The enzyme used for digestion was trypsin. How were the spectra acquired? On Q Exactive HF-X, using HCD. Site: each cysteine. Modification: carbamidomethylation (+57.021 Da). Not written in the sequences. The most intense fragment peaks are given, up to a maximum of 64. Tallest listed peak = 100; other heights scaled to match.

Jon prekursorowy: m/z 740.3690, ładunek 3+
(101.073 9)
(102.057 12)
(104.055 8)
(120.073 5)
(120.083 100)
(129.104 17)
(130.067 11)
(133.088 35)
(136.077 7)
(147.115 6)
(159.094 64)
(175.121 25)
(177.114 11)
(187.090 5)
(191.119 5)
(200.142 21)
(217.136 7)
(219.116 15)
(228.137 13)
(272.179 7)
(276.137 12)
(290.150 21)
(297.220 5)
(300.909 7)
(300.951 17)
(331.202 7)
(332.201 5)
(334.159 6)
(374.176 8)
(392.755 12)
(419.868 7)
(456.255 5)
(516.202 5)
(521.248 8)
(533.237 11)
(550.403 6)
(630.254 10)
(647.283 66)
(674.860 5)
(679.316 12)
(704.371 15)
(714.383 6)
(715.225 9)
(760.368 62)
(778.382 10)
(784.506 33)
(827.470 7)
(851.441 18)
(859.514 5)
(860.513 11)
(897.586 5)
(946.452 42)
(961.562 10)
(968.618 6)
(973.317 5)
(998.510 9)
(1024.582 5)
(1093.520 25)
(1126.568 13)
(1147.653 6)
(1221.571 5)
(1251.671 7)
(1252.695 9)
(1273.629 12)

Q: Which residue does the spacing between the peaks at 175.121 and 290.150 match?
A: Gap of 115.029 observed, consistent with residue mass 115.027 for aspartate (D).

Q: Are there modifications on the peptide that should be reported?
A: No reportable modification.

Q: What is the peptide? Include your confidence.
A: KTTPFEFFQFWLNQDDR - 99%

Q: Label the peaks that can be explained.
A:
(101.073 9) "immonium Q"
(102.057 12) "immonium E"
(104.055 8) "unknown"
(120.073 5) "unknown"
(120.083 100) "immonium F"
(129.104 17) "unknown"
(130.067 11) "unknown"
(133.088 35) "unknown"
(136.077 7) "unknown"
(147.115 6) "unknown"
(159.094 64) "immonium W"
(175.121 25) "y1"
(177.114 11) "unknown"
(187.090 5) "unknown"
(191.119 5) "unknown"
(200.142 21) "int. LN-CO"
(217.136 7) "unknown"
(219.116 15) "unknown"
(228.137 13) "int. LN"
(272.179 7) "unknown"
(276.137 12) "int. FQ"
(290.150 21) "y2"
(297.220 5) "unknown"
(300.909 7) "unknown"
(300.951 17) "unknown"
(331.202 7) "b3"
(332.201 5) "unknown"
(334.159 6) "int. FW"
(374.176 8) "int. PFE"
(392.755 12) "unknown"
(419.868 7) "unknown"
(456.255 5) "unknown"
(516.202 5) "unknown"
(521.248 8) "int. PFEF"
(533.237 11) "y4"
(550.403 6) "unknown"
(630.254 10) "y5-NH3"
(647.283 66) "y5"
(674.860 5) "unknown"
(679.316 12) "unknown"
(704.371 15) "b6"
(714.383 6) "unknown"
(715.225 9) "unknown"
(760.368 62) "y6"
(778.382 10) "unknown"
(784.506 33) "unknown"
(827.470 7) "unknown"
(851.441 18) "b7"
(859.514 5) "unknown"
(860.513 11) "unknown"
(897.586 5) "unknown"
(946.452 42) "y7"
(961.562 10) "unknown"
(968.618 6) "unknown"
(973.317 5) "unknown"
(998.510 9) "b8"
(1024.582 5) "unknown"
(1093.520 25) "y8"
(1126.568 13) "b9"
(1147.653 6) "unknown"
(1221.571 5) "y9"
(1251.671 7) "unknown"
(1252.695 9) "unknown"
(1273.629 12) "unknown"

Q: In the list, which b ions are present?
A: b3, b6, b7, b8 and b9.

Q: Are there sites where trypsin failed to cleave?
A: 1, C-terminal to K1.